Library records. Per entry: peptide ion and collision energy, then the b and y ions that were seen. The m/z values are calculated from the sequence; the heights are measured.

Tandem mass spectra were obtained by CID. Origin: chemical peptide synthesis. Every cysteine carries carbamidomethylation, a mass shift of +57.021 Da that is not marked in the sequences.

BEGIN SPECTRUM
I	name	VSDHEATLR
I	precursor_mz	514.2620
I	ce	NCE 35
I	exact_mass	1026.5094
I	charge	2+
mass/charge | INTENSITY | Annotation
:--- | :--- | :---
928.448 | 7 | y8
853.405 | 6 | b8
841.416 | 20 | y7
740.321 | 4 | b7
726.389 | 21 | y6
639.273 | 7 | b6
589.330 | 63 | y5
568.236 | 21 | b5
464.728 | 96 | y8^2+
460.288 | 51 | y4
439.194 | 16 | b4
427.206 | 2 | b8^2+
421.212 | 72 | y7^2+
389.251 | 13 | y3
363.698 | 100 | y6^2+
302.135 | 1 | b3
288.203 | 4 | y2
187.108 | 4 | b2
175.119 | 5 | y1
END SPECTRUM

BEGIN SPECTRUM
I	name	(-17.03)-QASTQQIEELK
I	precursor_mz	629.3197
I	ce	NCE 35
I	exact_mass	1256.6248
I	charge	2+
mass/charge | INTENSITY | Annotation
:--- | :--- | :---
1111.527 | 68 | b10
998.443 | 32 | b9
988.531 | 1 | y8
887.483 | 34 | y7
869.400 | 42 | b8
759.425 | 92 | y6
740.357 | 98 | b7
573.804 | 4 | y10^2+
538.285 | 60 | y9^2+
518.282 | 100 | y4
499.215 | 42 | b5
494.769 | 22 | y8^2+
444.245 | 12 | y7^2+
389.239 | 40 | y3
380.216 | 2 | y6^2+
371.156 | 38 | b4
270.108 | 2 | b3
260.197 | 23 | y2
END SPECTRUM

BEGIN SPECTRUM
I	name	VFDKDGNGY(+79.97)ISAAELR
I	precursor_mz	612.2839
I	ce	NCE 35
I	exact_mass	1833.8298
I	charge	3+
mass/charge | INTENSITY | Annotation
:--- | :--- | :---
1189.493 | 3 | b10
1076.408 | 23 | b9
1059.487 | 6 | y9
1002.466 | 3 | y8
868.388 | 18 | y15^2+
833.379 | 14 | b8
830.866 | 17 | b15^2+
794.854 | 100 | y14^2+
776.357 | 5 | b7
774.324 | 6 | b14^2+
759.436 | 30 | y7
737.340 | 10 | y13^2+
709.803 | 9 | b13^2+
674.284 | 19 | b12^2+
673.293 | 4 | y12^2+
662.314 | 3 | b6
646.352 | 79 | y6
638.766 | 18 | b11^2+
605.293 | 12 | b5
595.250 | 55 | b10^2+
587.269 | 17 | y10^2+
559.320 | 37 | y5
538.708 | 39 | b9^2+
530.247 | 31 | y9^2+
501.736 | 4 | y8^2+
490.266 | 6 | b4
488.283 | 39 | y4
417.246 | 13 | y3
388.682 | 2 | b7^2+
380.222 | 7 | y7^2+
362.171 | 5 | b3
331.661 | 1 | b6^2+
323.680 | 6 | y6^2+
288.203 | 10 | y2
247.144 | 8 | b2
244.645 | 2 | y4^2+
175.119 | 2 | y1
END SPECTRUM

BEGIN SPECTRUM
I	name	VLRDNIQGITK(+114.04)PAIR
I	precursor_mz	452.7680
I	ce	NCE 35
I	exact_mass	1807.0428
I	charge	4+
mass/charge | INTENSITY | Annotation
:--- | :--- | :---
1009.579 | 4 | b9
896.495 | 3 | b8
839.473 | 5 | b7
799.478 | 2 | y6
798.452 | 1 | y13^2+
760.931 | 3 | b13^2+
720.402 | 2 | y12^2+
711.415 | 24 | b6
698.431 | 12 | y5
676.886 | 19 | b11^2+
662.888 | 3 | y11^2+
605.867 | 14 | y10^2+
598.331 | 34 | b5
570.332 | 32 | y14^3+
555.817 | 30 | b10^2+
549.325 | 90 | y9^2+
545.318 | 8 | b14^3+
532.637 | 24 | y13^3+
507.623 | 8 | b13^3+
505.293 | 48 | b9^2+
485.296 | 100 | y8^2+
484.288 | 14 | b4
480.604 | 4 | y12^3+
456.785 | 20 | y7^2+
456.293 | 28 | y4
442.261 | 13 | y11^3+
420.240 | 83 | b7^2+
404.247 | 14 | y10^3+
400.243 | 34 | y6^2+
369.261 | 15 | b3
366.552 | 24 | y9^3+
359.240 | 22 | y3
356.211 | 39 | b6^2+
349.719 | 21 | y5^2+
323.866 | 12 | y8^3+
304.859 | 3 | y7^3+
299.669 | 10 | b5^2+
288.203 | 14 | y2
267.164 | 2 | y6^3+
242.648 | 13 | b4^2+
233.482 | 18 | y5^3+
228.650 | 62 | y4^2+
213.160 | 8 | b2
185.134 | 10 | b3^2+
175.119 | 21 | y1
END SPECTRUM

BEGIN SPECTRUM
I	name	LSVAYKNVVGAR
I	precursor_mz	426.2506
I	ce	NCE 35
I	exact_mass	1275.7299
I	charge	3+
mass/charge | INTENSITY | Annotation
:--- | :--- | :---
875.499 | 11 | b8
776.430 | 5 | b7
662.387 | 3 | b6
615.357 | 4 | y6
582.330 | 54 | y11^2+
538.814 | 100 | y10^2+
534.292 | 11 | b5
516.298 | 7 | b10^2+
501.314 | 8 | y5
489.280 | 55 | y9^2+
487.787 | 30 | b9^2+
453.761 | 22 | y8^2+
438.253 | 21 | b8^2+
402.246 | 40 | y4
388.719 | 7 | b7^2+
372.230 | 5 | y7^2+
371.229 | 6 | b4
331.697 | 2 | b6^2+
308.182 | 2 | y6^2+
303.178 | 66 | y3
300.192 | 3 | b3
251.161 | 2 | y5^2+
246.156 | 2 | y2
201.123 | 18 | b2
175.119 | 4 | y1
END SPECTRUM

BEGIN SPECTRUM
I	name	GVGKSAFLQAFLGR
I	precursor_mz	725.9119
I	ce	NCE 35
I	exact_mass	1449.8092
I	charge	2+
mass/charge | INTENSITY | Annotation
:--- | :--- | :---
1294.727 | 4 | y12
1276.705 | 8 | b13
1237.705 | 2 | y11
1219.683 | 9 | b12
1109.610 | 100 | y10
1106.599 | 9 | b11
1022.578 | 55 | y9
959.531 | 11 | b10
951.541 | 55 | y8
888.494 | 11 | b9
804.473 | 42 | y7
760.435 | 17 | b8
697.401 | 89 | y13^2+
691.389 | 42 | y6
647.351 | 53 | b7
619.356 | 32 | y11^2+
610.345 | 11 | b12^2+
563.330 | 26 | y5
555.309 | 6 | y10^2+
553.803 | 6 | b11^2+
511.793 | 6 | y9^2+
500.283 | 13 | b6
492.293 | 15 | y4
480.269 | 6 | b10^2+
444.751 | 2 | b9^2+
429.246 | 15 | b5
402.740 | 4 | y7^2+
380.721 | 4 | b8^2+
345.224 | 9 | y3
342.214 | 9 | b4
324.179 | 17 | b7^2+
232.140 | 6 | y2
END SPECTRUM

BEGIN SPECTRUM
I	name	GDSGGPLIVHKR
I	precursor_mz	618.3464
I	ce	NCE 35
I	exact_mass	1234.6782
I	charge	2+
mass/charge | INTENSITY | Annotation
:--- | :--- | :---
1061.574 | 8 | b11
976.605 | 2 | y9
933.479 | 4 | b10
919.584 | 2 | y8
862.562 | 10 | y7
796.420 | 2 | b9
765.509 | 2 | y6
697.352 | 4 | b8
652.425 | 11 | y5
589.836 | 2 | y11^2+
584.267 | 3 | b7
539.341 | 29 | y4
532.322 | 100 | y10^2+
488.806 | 7 | y9^2+
460.295 | 6 | y8^2+
440.273 | 13 | y3
431.785 | 8 | y7^2+
303.214 | 3 | y2
END SPECTRUM

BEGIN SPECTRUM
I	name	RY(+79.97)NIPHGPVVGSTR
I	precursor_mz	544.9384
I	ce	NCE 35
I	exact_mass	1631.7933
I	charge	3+
mass/charge | INTENSITY | Annotation
:--- | :--- | :---
1006.543 | 1 | y10
918.398 | 7 | b7
909.490 | 10 | y9
861.377 | 17 | b6
772.431 | 100 | y8
738.853 | 2 | y13^2+
729.848 | 2 | b13^2+
724.318 | 13 | b5
715.410 | 72 | y7
679.324 | 2 | b12^2+
635.808 | 5 | b11^2+
627.265 | 98 | b4
618.357 | 40 | y6
607.298 | 13 | b10^2+
560.317 | 2 | y11^2+
557.763 | 11 | b9^2+
519.289 | 40 | y5
514.181 | 17 | b3
508.229 | 6 | b8^2+
503.775 | 16 | y10^2+
459.703 | 45 | b7^2+
455.249 | 11 | y9^2+
431.192 | 63 | b6^2+
420.220 | 27 | y4
400.138 | 9 | b2
386.719 | 4 | y8^2+
363.199 | 3 | y3
362.663 | 2 | b5^2+
358.208 | 9 | y7^2+
314.136 | 3 | b4^2+
276.167 | 4 | y2
200.573 | 2 | b2^2+
175.119 | 3 | y1
END SPECTRUM

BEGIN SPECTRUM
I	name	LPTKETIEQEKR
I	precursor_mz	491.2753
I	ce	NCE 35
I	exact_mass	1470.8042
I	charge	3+
mass/charge | INTENSITY | Annotation
:--- | :--- | :---
912.504 | 2 | b8
783.461 | 11 | b7
689.358 | 11 | y5
679.867 | 100 | y11^2+
670.377 | 7 | b6
649.354 | 2 | b11^2+
631.341 | 65 | y10^2+
585.306 | 11 | b10^2+
580.817 | 13 | y9^2+
569.329 | 2 | b5
560.315 | 11 | y4
520.785 | 4 | b9^2+
516.770 | 15 | y8^2+
456.755 | 4 | b8^2+
452.248 | 13 | y7^2+
432.257 | 7 | y3
401.725 | 4 | y6^2+
392.234 | 2 | b7^2+
345.182 | 7 | y5^2+
303.214 | 20 | y2
280.661 | 4 | y4^2+
211.144 | 2 | b2
175.119 | 7 | y1
END SPECTRUM

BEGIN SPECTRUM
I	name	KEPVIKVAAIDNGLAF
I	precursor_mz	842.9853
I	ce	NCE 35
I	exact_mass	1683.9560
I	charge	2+
mass/charge | INTENSITY | Annotation
:--- | :--- | :---
1556.868 | 3 | y15
1427.826 | 23 | y14
1278.742 | 6 | b12
1231.704 | 4 | y12
1164.699 | 23 | b11
1118.620 | 14 | y11
1049.672 | 41 | b10
990.525 | 6 | y10
936.588 | 12 | b9
891.457 | 8 | y9
865.551 | 22 | b8
820.420 | 28 | y8
794.513 | 24 | b7
778.938 | 13 | y15^2+
760.446 | 100 | b15^2+
749.383 | 9 | y7
724.927 | 27 | b14^2+
714.417 | 7 | y14^2+
695.445 | 14 | b6
668.385 | 11 | b13^2+
639.874 | 9 | b12^2+
636.299 | 16 | y6
582.853 | 8 | b11^2+
567.350 | 28 | b5
525.340 | 7 | b10^2+
521.272 | 5 | y5
468.797 | 1 | b9^2+
454.266 | 15 | b4
407.229 | 2 | y4
355.198 | 4 | b3
258.145 | 5 | b2
END SPECTRUM